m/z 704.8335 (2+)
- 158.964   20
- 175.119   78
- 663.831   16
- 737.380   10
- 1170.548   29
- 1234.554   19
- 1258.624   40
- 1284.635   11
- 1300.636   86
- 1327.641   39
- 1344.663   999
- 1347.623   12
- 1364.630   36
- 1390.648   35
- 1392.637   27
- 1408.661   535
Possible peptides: unidentified
Neutral mass: 1407.652 Da

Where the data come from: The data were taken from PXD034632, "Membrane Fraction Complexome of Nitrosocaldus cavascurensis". This sample is of Candidatus Nitrosocaldus cavascurensis origin. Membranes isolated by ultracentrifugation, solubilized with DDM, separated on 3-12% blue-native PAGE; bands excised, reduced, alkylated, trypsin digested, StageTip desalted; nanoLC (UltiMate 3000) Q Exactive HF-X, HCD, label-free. The sample: material: cell membrane fraction; medium: freshwater medium with 1 mM ammonium chloride and 1 mM pyruvate; setting: bioreactor batch culture at 68 °C, pH 7.0; extract: n-dodecyl-beta-D-maltoside solubilized membrane proteins, blue-native PAGE gel bands. Proteolysis was carried out with trypsin. Fragments with a clear isotope pattern were recalculated as singly charged ions.